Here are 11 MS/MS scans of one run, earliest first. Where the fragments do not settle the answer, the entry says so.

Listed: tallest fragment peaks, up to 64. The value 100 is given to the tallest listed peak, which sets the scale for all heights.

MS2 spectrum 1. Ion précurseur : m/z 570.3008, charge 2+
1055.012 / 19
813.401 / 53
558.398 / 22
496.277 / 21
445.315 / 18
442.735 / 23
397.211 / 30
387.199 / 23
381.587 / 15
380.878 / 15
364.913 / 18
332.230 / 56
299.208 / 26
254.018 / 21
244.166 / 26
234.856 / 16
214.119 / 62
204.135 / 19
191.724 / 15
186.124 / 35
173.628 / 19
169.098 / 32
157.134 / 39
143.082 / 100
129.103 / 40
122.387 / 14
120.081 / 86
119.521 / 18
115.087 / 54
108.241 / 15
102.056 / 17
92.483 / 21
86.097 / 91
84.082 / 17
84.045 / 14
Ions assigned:
84.05 immonium E-H2O
84.08 immonium K-NH3
86.10 immonium L/I
102.06 immonium E
115.09 a2
129.10 y1-H2O
143.08 b2
186.12 a3
214.12 b3
397.21 y3
496.28 y4
813.40 y7
Possible sequences:
  AAAITSEVYSK	99%
Mods: none | Error: +0.0 ppm | Matched intensity: 48% | Backbone bonds with an ion: 5 of 10 | Neutral mass: 1138.587 Da

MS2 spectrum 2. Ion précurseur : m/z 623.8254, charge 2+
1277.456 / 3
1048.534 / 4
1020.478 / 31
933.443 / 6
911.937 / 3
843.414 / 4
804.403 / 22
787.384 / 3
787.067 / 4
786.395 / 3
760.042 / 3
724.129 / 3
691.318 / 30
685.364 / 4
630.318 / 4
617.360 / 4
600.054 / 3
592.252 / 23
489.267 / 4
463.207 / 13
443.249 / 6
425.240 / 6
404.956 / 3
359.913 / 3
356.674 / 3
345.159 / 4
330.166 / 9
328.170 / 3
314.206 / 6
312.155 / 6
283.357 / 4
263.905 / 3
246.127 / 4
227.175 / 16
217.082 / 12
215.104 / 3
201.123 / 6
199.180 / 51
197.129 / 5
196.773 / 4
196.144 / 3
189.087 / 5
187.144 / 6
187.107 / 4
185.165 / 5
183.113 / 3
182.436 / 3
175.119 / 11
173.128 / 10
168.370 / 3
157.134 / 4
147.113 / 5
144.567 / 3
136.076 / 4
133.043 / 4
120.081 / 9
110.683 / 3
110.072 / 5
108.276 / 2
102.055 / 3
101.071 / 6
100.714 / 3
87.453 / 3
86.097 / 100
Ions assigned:
86.10 immonium L/I
101.07 immonium Q
102.06 immonium E
133.04 immonium C(cam)
173.13 LS-CO internal
175.12 y1
183.11 LS-H2O internal
189.09 SE-CO internal
199.18 a2
201.12 LS internal
217.08 SE internal
227.18 b2
312.16 LSE-H2O internal
314.21 b3
330.17 LSE internal
425.24 b4-H2O
443.25 b4
463.21 y3
592.25 y4
691.32 y5
786.40 y6-H2O
787.38 y6-NH3
804.40 y6
933.44 y7
1020.48 y8
Possible sequences:
  LLSEIVEQC[Carbamidomethyl]R	99%
Mods: carbamidomethylation on C9 | Error: -2.0 ppm | Matched intensity: 73% | Backbone bonds with an ion: 7 of 9 | Protein's organism: Dicentrarchus labrax | Neutral mass: 1245.636 Da

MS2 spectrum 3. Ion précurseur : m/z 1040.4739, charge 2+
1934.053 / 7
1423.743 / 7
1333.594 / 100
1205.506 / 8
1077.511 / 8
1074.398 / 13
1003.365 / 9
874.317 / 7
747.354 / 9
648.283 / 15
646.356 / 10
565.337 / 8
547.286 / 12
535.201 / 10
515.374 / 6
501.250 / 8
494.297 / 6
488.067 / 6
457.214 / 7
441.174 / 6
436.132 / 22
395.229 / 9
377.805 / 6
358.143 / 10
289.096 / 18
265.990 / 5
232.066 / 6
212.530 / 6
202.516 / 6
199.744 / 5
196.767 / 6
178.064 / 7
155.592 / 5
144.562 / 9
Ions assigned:
436.13 C[Carbamidomethyl]QM[Oxidation] internal
501.25 b4
535.20 C[Carbamidomethyl]QM[Oxidation]V internal
648.28 b5
747.35 b6
1333.59 y12
Possible sequences:
  VLC[Carbamidomethyl]QM[Oxidation]VPC[Carbamidomethyl]GSEEVDEAIK	60%
Neutral mass: 2078.933 Da

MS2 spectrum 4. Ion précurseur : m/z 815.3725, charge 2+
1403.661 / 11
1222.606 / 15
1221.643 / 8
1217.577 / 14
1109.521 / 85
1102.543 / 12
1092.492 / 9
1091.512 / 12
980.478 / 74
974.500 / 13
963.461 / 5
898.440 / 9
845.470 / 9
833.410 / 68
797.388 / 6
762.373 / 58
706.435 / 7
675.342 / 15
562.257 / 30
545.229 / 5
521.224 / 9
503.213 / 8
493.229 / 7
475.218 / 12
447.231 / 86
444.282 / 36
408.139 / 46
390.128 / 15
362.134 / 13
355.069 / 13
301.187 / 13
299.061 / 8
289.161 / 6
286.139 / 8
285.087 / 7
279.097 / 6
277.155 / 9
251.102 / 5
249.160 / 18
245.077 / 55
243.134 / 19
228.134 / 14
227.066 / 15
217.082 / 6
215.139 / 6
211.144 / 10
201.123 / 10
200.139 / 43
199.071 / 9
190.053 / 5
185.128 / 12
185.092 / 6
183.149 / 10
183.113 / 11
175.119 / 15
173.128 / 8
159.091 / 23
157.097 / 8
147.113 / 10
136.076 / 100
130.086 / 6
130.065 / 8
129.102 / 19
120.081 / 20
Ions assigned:
120.08 immonium F
136.08 immonium Y
173.13 SL-CO internal
175.12 y1
183.11 SL-H2O internal
201.12 SL internal
215.14 IE-CO internal
217.08 a2
227.07 b2-H2O
243.13 IE internal
245.08 b2
249.16 YI-CO internal
251.10 DY-CO internal
277.16 YI internal
279.10 DY internal
286.14 LDG internal
289.16 y2
390.13 b3-H2O
408.14 b3
447.23 y4
493.23 a4
503.21 b4-H2O
521.22 b4
545.23 y5-NH3
562.26 y5
675.34 y6
762.37 y7
833.41 y8
980.48 y9
1091.51 y10-H2O
1092.49 y10-NH3
1109.52 y10
1222.61 y11
Possible sequences:
  EDYIEFASLDGTNR	99%
Mods: none | Error: -0.8 ppm | Matched intensity: 69% | Backbone bonds with an ion: 11 of 13 | Protein's organism: Dicentrarchus labrax | Neutral mass: 1628.730 Da

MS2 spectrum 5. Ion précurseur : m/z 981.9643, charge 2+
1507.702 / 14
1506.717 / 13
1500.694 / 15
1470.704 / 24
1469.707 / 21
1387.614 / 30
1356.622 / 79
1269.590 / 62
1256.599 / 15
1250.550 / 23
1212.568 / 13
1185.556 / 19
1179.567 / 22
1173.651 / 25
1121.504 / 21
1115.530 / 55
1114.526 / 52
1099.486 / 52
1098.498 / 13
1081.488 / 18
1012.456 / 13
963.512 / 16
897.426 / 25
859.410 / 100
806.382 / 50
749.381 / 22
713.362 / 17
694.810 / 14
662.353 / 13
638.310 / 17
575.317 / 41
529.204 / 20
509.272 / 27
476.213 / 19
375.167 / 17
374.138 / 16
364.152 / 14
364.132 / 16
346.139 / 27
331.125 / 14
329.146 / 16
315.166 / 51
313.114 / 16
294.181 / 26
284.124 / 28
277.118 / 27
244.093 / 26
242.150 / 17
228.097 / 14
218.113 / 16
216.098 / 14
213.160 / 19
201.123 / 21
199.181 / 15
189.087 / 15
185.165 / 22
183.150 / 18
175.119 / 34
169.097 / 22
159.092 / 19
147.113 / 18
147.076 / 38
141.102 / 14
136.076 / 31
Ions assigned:
175.12 y1
189.09 b2
218.11 a3
228.10 b3-H2O
315.17 SNL internal
329.15 b4-H2O
476.21 b5-H2O
859.41 y15²⁺
897.43 y7
1012.46 y8
1099.49 y9
1212.57 y10
1269.59 y11
1356.62 y12
1469.71 y13
1470.70 y13 M+1
Possible sequences:
  TSGTFLSGLSDC[Carbamidomethyl]SNLTFR	99%
Mods: carbamidomethylation on C12 | Error: -0.6 ppm | Matched intensity: 34% | Backbone bonds with an ion: 10 of 17 | Protein's organism: Dicentrarchus labrax | Neutral mass: 1961.914 Da

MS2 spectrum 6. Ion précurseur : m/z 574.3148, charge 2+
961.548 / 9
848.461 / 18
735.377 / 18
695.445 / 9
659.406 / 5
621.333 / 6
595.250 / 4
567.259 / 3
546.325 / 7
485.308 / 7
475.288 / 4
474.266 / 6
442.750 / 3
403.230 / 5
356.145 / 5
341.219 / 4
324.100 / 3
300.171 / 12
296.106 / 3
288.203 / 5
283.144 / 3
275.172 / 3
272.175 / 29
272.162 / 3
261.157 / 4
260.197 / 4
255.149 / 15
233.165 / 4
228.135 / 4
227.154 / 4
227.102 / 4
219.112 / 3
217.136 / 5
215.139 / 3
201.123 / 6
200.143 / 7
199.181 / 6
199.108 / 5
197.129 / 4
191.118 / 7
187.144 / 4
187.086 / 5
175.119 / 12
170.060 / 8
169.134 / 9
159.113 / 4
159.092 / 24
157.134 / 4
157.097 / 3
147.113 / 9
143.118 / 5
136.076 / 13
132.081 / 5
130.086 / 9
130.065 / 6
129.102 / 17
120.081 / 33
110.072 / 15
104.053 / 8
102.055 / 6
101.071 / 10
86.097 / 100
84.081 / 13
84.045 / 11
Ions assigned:
84.05 immonium E-H2O
86.10 immonium L/I
102.06 immonium E
120.08 immonium F
159.09 immonium W
175.12 y1
191.12 FA-CO internal
219.11 FA internal
228.14 LN internal
272.18 a2
300.17 b2
341.22 LLN internal
403.23 y3
474.27 y4
621.33 y5
735.38 y6
848.46 y7
961.55 y8
Possible sequences:
  WLLNFAVER	99%
Mods: none | Error: -3.1 ppm | Matched intensity: 52% | Backbone bonds with an ion: 7 of 8 | Protein's organism: Dicentrarchus labrax | Neutral mass: 1146.615 Da

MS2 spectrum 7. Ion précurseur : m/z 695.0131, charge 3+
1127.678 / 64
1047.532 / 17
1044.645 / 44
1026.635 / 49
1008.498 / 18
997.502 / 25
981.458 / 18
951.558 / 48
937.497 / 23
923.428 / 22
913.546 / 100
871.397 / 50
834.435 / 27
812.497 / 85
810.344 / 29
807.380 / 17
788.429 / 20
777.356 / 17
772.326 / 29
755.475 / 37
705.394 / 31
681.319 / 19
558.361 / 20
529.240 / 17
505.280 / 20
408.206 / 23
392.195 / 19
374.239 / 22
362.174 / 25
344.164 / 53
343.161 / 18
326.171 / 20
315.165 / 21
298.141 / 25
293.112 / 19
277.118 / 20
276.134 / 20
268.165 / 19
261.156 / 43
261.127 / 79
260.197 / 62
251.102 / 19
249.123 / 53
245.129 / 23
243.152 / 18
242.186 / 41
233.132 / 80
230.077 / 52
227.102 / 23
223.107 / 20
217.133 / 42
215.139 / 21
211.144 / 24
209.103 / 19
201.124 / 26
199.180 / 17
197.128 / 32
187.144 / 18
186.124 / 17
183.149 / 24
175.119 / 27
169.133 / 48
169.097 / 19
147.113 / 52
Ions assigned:
169.10 b2
261.16 y2
298.14 b3
374.24 y3
558.36 y5
772.33 b7
871.40 b8
937.50 y8
Possible sequences:
  APEVSQC[Carbamidomethyl]VFQSYEAILKN	90%
Mods: carbamidomethylation on C7 | Error: +4.0 ppm | Matched intensity: 11% | Backbone bonds with an ion: 8 of 17 | Protein's organism: Dicentrarchus labrax | Neutral mass: 2082.017 Da

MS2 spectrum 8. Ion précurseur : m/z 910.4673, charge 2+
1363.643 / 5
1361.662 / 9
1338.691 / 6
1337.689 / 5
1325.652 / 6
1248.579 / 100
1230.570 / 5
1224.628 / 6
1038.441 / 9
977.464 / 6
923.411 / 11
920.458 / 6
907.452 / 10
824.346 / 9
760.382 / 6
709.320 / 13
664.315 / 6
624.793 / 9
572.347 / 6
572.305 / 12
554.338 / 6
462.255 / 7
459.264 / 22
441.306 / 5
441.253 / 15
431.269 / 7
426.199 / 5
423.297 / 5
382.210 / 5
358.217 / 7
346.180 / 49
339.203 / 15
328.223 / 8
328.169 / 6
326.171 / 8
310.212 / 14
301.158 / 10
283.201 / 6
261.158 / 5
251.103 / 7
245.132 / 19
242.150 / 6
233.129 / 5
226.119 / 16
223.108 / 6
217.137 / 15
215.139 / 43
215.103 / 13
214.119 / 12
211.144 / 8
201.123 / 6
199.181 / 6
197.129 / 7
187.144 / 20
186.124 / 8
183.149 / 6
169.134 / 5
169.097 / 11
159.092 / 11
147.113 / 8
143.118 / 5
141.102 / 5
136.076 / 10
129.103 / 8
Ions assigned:
129.10 y1-H2O
147.11 y1
183.15 LP-CO internal
187.14 a2
197.13 b2-H2O
211.14 LP internal
215.10 DV internal
215.14 b2
217.14 LM-CO internal
245.13 LM internal
326.17 PLD internal
328.17 b3-H2O
346.18 b3
358.22 LML internal
431.27 a4
441.25 b4-H2O
459.26 b4
462.26 y4
554.34 b5-H2O
572.35 b5
624.79 y11²⁺
664.32 y6
824.35 y7
923.41 y8
1038.44 y9
1230.57 y11-H2O
1248.58 y11
1361.66 y12
Possible sequences:
  TLMLLPLDVC[Carbamidomethyl]SDESVK	99%
Mods: carbamidomethylation on C10 | Error: +5.1 ppm | Matched intensity: 61% | Backbone bonds with an ion: 10 of 15 | Protein's organism: Dicentrarchus labrax | Neutral mass: 1818.920 Da

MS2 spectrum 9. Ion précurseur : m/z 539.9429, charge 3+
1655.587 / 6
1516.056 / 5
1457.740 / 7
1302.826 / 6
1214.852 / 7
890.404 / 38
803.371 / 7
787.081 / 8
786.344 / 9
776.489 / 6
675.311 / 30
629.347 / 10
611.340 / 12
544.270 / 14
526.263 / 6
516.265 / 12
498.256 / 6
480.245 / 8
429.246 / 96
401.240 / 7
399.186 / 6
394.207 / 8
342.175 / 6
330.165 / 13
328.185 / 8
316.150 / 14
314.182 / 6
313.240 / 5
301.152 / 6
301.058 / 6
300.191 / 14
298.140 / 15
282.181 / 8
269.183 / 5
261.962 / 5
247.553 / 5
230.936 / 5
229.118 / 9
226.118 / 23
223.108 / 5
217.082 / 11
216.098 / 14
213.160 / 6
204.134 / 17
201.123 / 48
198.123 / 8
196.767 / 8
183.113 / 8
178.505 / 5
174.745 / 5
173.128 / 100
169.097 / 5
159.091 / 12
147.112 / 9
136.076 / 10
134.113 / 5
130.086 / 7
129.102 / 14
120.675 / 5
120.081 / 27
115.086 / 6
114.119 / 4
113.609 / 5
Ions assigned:
129.10 y1-H2O
130.09 y1-NH3
147.11 y1
173.13 a2
183.11 b2-H2O
198.12 PQ-CO internal
201.12 b2
204.13 y2
213.16 IV internal
216.10 SQ internal
217.08 TD internal
226.12 PQ internal
229.12 DL internal
282.18 b3-H2O
298.14 VTD-H2O internal
300.19 b3
314.18 y3-H2O
316.15 VTD internal
328.19 DLV internal
330.17 TDL internal
401.24 b4
429.25 y4
498.26 b5-H2O
516.27 b5
526.26 y5-H2O
544.27 y5
611.34 b6-H2O
629.35 b6
675.31 y6
786.34 y7-NH3
803.37 y7
890.40 y8
Possible sequences:
  SIVTDLVSQMDPQGK	99%
Mods: none | Error: -0.7 ppm | Matched intensity: 74% | Backbone bonds with an ion: 12 of 14 | Protein's organism: Dicentrarchus labrax | Neutral mass: 1616.807 Da

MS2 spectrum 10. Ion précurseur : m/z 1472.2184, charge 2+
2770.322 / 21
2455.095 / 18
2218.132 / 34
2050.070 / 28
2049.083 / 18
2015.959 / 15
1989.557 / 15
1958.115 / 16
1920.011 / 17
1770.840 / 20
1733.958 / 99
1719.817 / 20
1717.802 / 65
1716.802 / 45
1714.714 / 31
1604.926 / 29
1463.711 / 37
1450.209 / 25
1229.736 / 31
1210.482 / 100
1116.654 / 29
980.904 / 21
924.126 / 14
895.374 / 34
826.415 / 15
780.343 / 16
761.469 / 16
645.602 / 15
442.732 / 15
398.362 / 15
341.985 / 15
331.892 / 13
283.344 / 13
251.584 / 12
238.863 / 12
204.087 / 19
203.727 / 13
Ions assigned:
761.47 y7
780.34 b7
895.37 b8
1116.65 y11
1210.48 b11
1229.74 y12
1463.71 prec-NH3²⁺
1604.93 y15
1714.71 b15
1733.96 y16
1920.01 y18
2049.08 y19
2050.07 y19 M+1
Possible sequences:
  TC[Carbamidomethyl]GGFTRDEADEFVEIGALNGIFVLGR	90%
Mods: carbamidomethylation on C2 | Error: -0.3 ppm | Matched intensity: 50% | Backbone bonds with an ion: 8 of 26 | Neutral mass: 2942.422 Da

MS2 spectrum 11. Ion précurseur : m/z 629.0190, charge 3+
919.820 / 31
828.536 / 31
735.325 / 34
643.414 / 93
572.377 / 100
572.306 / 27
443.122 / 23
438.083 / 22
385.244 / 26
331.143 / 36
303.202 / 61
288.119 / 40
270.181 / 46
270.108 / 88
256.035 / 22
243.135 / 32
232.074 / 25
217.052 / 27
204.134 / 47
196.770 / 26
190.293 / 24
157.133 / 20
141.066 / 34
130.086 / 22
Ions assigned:
130.09 y1-NH3
141.07 b2-H2O
204.13 y2
232.07 C[Carbamidomethyl]A internal
243.14 EI internal
270.11 b3-H2O
270.18 GLV internal
288.12 b3
303.20 y3
331.14 VC[Carbamidomethyl]A internal
385.24 y4-NH3
572.38 y6
643.41 y7
Possible sequences:
  GTEIVVC[Carbamidomethyl]AVEALAGLVVGK	90%
Mods: carbamidomethylation on C7 | Error: -2.0 ppm | Matched intensity: 69% | Backbone bonds with an ion: 5 of 18 | Neutral mass: 1884.035 Da

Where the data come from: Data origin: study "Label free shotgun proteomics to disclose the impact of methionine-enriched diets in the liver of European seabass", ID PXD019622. Organism: Dicentrarchus labrax. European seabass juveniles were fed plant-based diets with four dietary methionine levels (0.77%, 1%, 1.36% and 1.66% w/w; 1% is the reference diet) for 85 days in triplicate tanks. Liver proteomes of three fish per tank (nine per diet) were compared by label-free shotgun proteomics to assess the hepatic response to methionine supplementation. Conditions of this sample: material: liver; time: 85 days of feeding. Enzyme used for proteolysis: trypsin. For these measurements the instrument was Q Exactive.